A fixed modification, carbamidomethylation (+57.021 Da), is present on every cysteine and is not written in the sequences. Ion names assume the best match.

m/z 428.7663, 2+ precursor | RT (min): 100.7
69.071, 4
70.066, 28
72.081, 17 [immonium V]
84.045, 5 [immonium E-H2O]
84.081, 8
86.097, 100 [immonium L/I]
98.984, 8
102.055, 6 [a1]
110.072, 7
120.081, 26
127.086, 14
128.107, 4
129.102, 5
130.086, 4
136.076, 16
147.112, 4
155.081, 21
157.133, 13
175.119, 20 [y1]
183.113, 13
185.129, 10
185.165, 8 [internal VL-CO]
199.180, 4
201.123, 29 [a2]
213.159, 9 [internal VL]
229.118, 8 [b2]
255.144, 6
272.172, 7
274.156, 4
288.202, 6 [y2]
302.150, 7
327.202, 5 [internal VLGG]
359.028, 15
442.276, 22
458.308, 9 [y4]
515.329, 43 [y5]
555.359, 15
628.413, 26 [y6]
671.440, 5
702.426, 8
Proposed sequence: EVLGGLLR
Match confidence: 0.98
Could also be: none
Modifications: none
Share of listed intensity explained: 51%
Bonds covered: 5 of 7
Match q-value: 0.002
Order not fixed by the main ion series: E1-V2, G5-L6

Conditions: The sample derives from Mus musculus. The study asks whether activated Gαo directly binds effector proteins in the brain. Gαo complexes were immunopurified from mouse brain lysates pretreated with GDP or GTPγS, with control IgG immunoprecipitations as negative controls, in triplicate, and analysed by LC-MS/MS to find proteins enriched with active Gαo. Experimental condition: material: whole brain lysate immunoprecipitate; treatment: anti-Gαo IP, GDP; dose: 100 µM nucleotide; extract: gel plug in-gel tryptic digest. The proteins underwent trypsin digestion. Acquisition was done on Q Exactive Plus.